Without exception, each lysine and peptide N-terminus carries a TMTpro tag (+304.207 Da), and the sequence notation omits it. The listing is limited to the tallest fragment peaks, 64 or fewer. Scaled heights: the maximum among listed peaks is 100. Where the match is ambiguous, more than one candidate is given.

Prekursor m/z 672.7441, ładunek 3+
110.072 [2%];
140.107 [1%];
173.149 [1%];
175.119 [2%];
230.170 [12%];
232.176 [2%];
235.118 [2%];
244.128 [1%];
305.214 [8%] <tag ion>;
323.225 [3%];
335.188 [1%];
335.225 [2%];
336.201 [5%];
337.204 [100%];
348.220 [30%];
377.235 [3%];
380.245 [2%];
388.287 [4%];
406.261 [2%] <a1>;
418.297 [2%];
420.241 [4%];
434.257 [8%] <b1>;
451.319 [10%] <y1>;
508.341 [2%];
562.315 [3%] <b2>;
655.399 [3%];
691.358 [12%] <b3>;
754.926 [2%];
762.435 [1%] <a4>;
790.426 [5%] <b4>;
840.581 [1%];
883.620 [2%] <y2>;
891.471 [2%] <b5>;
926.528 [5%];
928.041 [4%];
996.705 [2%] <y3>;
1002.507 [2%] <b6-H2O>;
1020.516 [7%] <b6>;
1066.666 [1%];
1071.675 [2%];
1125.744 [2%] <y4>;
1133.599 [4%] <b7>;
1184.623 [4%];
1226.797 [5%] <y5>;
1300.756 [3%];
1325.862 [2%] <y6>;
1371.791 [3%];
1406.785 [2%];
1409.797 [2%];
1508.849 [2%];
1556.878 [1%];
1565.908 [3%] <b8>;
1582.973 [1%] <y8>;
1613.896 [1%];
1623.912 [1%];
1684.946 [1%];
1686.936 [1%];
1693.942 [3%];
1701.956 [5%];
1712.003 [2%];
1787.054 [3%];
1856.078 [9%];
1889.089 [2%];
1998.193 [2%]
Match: EQEVTELKK
Probability: 99%
Mods: only the fixed ones
Molecular formula: C71[13C]21H157N15[15N]6O27
Monoisotopic mass: 2015.2084 Da
Precursor error: +1.0 ppm
Cleavages seen: 8 of 8
Species: Mus musculus
Measured neutral mass: 2015.210 Da

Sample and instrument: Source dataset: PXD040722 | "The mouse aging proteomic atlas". The sample derives from Mus musculus. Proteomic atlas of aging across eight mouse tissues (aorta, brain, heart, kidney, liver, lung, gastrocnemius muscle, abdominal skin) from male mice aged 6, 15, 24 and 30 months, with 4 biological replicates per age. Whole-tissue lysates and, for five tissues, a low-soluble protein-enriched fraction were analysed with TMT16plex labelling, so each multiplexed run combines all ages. Recorded for this sample: strain: C57BL/6J; genotype: wild type; mixed in run: ages 6, 15, 24 and 30 months. Proteins were proteolysed with trypsin. Mass spectrometer used: Orbitrap Fusion Lumos.